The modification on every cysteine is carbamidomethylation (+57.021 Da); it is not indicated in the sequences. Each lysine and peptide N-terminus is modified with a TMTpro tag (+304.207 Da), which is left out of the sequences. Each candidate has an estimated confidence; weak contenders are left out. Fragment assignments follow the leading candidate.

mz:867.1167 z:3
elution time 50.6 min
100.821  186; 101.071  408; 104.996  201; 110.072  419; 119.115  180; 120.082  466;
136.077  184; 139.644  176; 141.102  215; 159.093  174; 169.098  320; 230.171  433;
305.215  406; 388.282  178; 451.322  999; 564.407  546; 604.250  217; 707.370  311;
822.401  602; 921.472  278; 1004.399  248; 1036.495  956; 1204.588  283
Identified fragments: 451.32 y1, 564.41 y2, 707.37 b3, 822.40 b4, 921.47 b5, 1036.50 b6, 1204.59 b8, 141.10 internal PA-CO, 169.10 internal PA, 101.07 imm Q, 159.09 imm W, 305.22 cleaved tag
Shortlist:
* SWEDVDPAVCSLDEQLK | 0.90
Calculated monoisotopic mass: 2598.3133 Da | Backbone bonds with an ion: 7 of 16 | From protein: Microtubule-associated protein 1S (Map1s, Q8C052) | Position in protein: 45-61 | Taxon: Mus musculus | Precursor neutral mass: 2598.328 Da

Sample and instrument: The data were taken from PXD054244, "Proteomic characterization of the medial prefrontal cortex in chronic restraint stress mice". Sample from Mus musculus. Experimental condition: material: medial prefrontal cortex. Protease for the digest: trypsin. The instrument in this experiment was Orbitrap Fusion Lumos.